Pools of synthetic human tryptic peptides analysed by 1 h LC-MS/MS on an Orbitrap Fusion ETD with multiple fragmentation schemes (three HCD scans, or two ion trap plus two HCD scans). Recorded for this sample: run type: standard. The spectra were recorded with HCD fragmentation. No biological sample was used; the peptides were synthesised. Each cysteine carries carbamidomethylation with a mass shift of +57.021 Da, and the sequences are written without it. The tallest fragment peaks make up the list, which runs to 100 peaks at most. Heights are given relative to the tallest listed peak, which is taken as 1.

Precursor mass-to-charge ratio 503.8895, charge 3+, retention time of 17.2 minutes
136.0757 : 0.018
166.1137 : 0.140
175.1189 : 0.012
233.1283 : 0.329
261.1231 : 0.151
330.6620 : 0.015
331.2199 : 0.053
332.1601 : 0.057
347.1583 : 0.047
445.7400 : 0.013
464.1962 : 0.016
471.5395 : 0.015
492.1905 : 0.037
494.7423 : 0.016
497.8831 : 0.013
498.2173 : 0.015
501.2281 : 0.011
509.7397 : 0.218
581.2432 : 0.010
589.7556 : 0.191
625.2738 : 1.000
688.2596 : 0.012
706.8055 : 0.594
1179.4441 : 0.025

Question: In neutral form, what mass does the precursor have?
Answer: Applying (m/z − 1.00728) × 3 yields 1508.647 Da.

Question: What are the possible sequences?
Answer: PYACPVESCDRR, probability 0.99

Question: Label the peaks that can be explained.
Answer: {"136.0757": "imm(Y)", "166.1137": "y2(2+)", "175.1189": "y1", "233.1283": "a2", "261.1231": "b2", "331.2199": "y2", "332.1601": "b3", "347.1583": "y5(2+)", "464.1962": "a4", "471.5395": "y11(3+)", "492.1905": "b4", "497.8831": "parent-H2O(3+)", "498.2173": "parent-NH3(3+)", "501.2281": "y8-NH3(2+)", "509.7397": "y8(2+)", "581.2432": "y9-NH3(2+)", "589.7556": "y9(2+)", "625.2738": "y10(2+)", "688.2596": "int PVESCD", "706.8055": "y11(2+)", "1179.4441": "b10"}